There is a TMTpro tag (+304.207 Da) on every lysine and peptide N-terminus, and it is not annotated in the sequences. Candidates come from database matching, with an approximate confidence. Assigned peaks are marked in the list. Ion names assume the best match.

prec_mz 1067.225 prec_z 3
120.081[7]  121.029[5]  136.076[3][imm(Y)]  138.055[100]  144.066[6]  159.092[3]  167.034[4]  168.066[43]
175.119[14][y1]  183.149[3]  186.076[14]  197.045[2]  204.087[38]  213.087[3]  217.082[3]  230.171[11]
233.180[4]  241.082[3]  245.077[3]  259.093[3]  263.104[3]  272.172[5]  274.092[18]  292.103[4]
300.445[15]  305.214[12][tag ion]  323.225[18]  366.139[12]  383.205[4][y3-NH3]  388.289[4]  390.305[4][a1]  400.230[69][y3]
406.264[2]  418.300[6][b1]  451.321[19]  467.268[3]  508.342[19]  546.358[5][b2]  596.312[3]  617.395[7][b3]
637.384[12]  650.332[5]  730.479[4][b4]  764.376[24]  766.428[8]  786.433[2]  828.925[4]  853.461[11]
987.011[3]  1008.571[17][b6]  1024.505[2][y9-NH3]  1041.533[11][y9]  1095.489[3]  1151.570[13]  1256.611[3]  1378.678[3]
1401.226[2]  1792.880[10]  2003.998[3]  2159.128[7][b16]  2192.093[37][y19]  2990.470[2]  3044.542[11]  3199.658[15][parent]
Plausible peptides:
  LQALYDPINPDRETLDQPSLTDPQR: 0.90
Intensity explained: 30% | Bonds covered: 8 of 24 | Protein match: Transmembrane protein 143 (TMEM143, Q96AN5) | Organism: Homo sapiens | Residues the ladder does not order: Y5-D6, P7-D16, Q17-D22, P23-Q24

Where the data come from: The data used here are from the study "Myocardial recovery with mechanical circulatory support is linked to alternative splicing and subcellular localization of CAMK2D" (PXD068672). The sample was sourced from Homo sapiens. Sample details: material: left ventricular myocardium. The peptides result from digestion with trypsin. The spectra were recorded on Q Exactive HF-X. Note that fragments of known charge are reported as if singly charged.